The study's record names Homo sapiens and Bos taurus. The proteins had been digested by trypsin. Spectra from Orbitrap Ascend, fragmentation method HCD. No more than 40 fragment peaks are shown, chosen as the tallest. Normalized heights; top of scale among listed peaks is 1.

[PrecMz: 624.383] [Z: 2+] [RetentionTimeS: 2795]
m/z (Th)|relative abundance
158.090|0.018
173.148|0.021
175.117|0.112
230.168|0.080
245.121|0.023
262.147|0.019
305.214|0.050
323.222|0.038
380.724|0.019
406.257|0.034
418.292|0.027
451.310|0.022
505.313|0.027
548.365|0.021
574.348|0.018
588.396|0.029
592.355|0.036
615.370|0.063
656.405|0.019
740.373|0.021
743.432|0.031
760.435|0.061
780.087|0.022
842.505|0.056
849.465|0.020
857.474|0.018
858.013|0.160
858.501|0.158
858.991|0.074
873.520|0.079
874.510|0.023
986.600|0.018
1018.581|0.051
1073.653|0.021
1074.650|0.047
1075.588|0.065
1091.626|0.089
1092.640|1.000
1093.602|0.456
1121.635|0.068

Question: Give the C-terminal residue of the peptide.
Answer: Arginine, i.e. R.

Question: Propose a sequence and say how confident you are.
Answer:
1. [TMTpro]-TVSPALISR (prob. 99%)

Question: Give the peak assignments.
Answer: 158.09 [y1-NH3]; 175.12 [y1]; 245.12 [y2-NH3]; 262.15 [y2]; 406.26 [b1]; 574.35 [b3-H2O]; 592.36 [b3]; 615.37 [precursor-H2O 2+]; 656.41 [y6]; 743.43 [y7]; 760.44 [b5]; 842.51 [y8]; 873.52 [b6]; 986.60 [b7]; 1073.65 [b8]

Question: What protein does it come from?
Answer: Cullin-associated NEDD8-dissociated protein 1 (CAND1, Q86VP6, Homo sapiens), residues 374 to 382 (shared; other genes: 1).